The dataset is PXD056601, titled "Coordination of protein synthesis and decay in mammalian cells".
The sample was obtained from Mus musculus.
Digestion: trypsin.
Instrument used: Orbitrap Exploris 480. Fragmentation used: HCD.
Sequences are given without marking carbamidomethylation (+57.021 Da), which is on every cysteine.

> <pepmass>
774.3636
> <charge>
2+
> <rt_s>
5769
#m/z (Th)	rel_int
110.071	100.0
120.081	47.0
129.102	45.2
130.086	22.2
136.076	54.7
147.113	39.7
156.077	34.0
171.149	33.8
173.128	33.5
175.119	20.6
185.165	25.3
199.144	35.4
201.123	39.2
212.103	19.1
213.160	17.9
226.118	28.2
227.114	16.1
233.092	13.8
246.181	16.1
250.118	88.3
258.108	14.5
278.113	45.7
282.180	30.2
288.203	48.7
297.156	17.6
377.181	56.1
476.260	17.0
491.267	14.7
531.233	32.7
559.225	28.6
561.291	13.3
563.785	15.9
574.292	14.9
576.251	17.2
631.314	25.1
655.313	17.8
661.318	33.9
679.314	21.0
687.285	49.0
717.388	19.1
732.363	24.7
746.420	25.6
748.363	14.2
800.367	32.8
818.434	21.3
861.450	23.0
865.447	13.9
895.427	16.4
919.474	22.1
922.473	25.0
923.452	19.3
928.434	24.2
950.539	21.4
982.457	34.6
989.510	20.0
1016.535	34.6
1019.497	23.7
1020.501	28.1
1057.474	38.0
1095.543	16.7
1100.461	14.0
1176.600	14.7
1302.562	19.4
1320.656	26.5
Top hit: [Gln->pyro-Glu]-QYFHQLQEMNVK
Estimated probability: 90%
Elemental formula: C70H102N18O20S | Theoretical neutral mass: 1546.7238 Da | Mass error: -7.2 ppm | Share of listed intensity explained: 35% | Cleavages seen: 8 of 11 | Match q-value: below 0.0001 | Protein: Leucine-rich PPR motif-containing protein, mitochondrial (Lrpprc, Q6PB66) | Residues whose order the peaks leave open: Q1-F3, M9-N10
Peaks accounted for: 147.11 (y1); 246.18 (y2); 491.27 (y4); 748.36 (y6); 861.45 (y7); 989.51 (y8); 563.79 (y9²⁺); 559.23 (b4); 687.29 (b5); 800.37 (b6); 928.43 (b7); 1057.47 (b8); 1302.56 (b10); 129.10 (y1-H2O); 130.09 (y1-NH3); 531.23 (a4); 110.07 (immonium H); 120.08 (immonium F); 136.08 (immonium Y)